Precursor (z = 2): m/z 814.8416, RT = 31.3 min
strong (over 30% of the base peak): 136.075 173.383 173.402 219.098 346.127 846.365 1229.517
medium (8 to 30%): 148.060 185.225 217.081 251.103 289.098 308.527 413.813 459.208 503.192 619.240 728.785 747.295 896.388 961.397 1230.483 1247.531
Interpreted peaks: 148.06 [y(1)], 219.10 [y(2)], 217.08 [b(2)], 346.13 [b(3)], 459.21 [b(4)], 619.24 [b(5)], 747.30 [b(6)], 846.37 [b(7)], 961.40 [b(8)], 1247.53 [b(11)], 1229.52 [b(11)-H2O], 1230.48 [b(11)-NH3], 251.10 [internal SY], 289.10 [internal C(cam)Q], 503.19 [internal C(cam)QVD], 136.08 [Imm-Y]
Sequence: SEELC(cam)QVDAQSYAE (confidence 99%)
Formula: C66H101N17O29S
Theoretical neutral mass: 1627.6672 Da
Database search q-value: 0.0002
Species: Ferrimicrobium acidiphilum
Precursor neutral mass: 1627.669 Da
Peptide ends: one end was not made by the enzyme
Stretches of unproven order: S1-E2, A9-S11

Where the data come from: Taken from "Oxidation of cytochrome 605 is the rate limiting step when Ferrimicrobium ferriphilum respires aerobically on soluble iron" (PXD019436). The sample comes from Ferrimicrobium acidiphilum DSM 19497. Conditions of this sample: run type: fraction series; strain: DSM 19497; material: cells; fraction: basic reverse phase fraction 02. Proteins were cut into peptides with trypsin. The instrument was Orbitrap Fusion, and the fragmentation method was HCD.